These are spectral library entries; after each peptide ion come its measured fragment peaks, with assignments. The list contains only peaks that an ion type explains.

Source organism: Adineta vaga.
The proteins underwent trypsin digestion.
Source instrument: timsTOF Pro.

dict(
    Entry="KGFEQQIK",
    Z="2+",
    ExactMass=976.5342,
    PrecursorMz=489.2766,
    MZ=[260.198, 277.120, 333.191, 334.140, 351.169, 371.235, 388.259, 405.179, 444.225, 445.210, 462.198, 462.237, 498.307, 499.287, 516.317, 533.239, 590.294, 628.330, 645.358, 701.327, 718.353, 792.422, 803.440, 813.417, 814.409, 831.433, 832.423, 849.447, 977.545],
    abundance=[0.048, 0.055, 0.037, 0.030, 0.040, 0.043, 0.040, 0.029, 0.032, 0.066, 0.073, 0.149, 0.095, 0.099, 0.078, 0.113, 0.200, 0.030, 0.241, 0.282, 0.372, 0.268, 0.099, 0.122, 0.089, 0.086, 0.244, 1.000, 0.572],
    label=["y(2)", "FE internal", "b(3)", "GFE internal", "b(6)-17^2", "y(3)-17", "y(3)", "FEQ internal", "b(4)-18", "b(4)-17", "GFEQ internal", "b(4)", "y(4)-18", "y(4)-17", "y(4)", "FEQQ internal", "b(5)", "y(5)-17", "y(5)", "b(6)-17", "b(6)", "y(6)", "a(7)", "b(7)-18", "b(7)-17", "b(7)", "y(7)-17", "y(7)", "prec"]
)
Certainty: 99%

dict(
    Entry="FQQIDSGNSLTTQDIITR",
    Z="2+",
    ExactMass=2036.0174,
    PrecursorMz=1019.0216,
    MZ=[276.135, 276.167, 357.176, 387.168, 389.252, 404.195, 489.283, 502.335, 517.278, 615.276, 617.363, 632.305, 701.328, 702.308, 719.336, 745.422, 758.341, 776.359, 846.468, 890.402, 947.516, 977.434, 1060.599, 1072.500, 1090.516, 1147.633, 1191.562, 1261.679, 1318.698, 1405.730, 1520.758, 1633.841, 1761.902, 1871.935, 1889.954, 2037.026],
    abundance=[0.028, 0.029, 0.010, 0.012, 0.051, 0.104, 0.015, 0.026, 0.072, 0.013, 0.049, 0.058, 0.013, 0.012, 0.038, 0.049, 0.014, 0.019, 0.079, 0.036, 0.117, 0.026, 0.041, 0.019, 0.031, 0.050, 0.021, 0.019, 0.041, 0.031, 0.044, 0.020, 0.107, 0.014, 0.014, 1.000],
    label=["b(2)", "y(2)", "QID internal", "b(3)-17", "y(3)", "b(3)", "a(4)", "y(4)", "b(4)", "b(5)-17", "y(5)", "b(5)", "b(6)-18", "b(6)-17", "b(6)", "y(6)", "b(7)-18", "b(7)", "y(7)", "b(8)", "y(8)", "b(9)", "y(9)", "b(10)-18", "b(10)", "y(10)", "b(11)", "y(11)", "y(12)", "y(13)", "y(14)", "y(15)", "y(16)", "y(17)-18", "y(17)", "prec"]
)
Certainty: 99%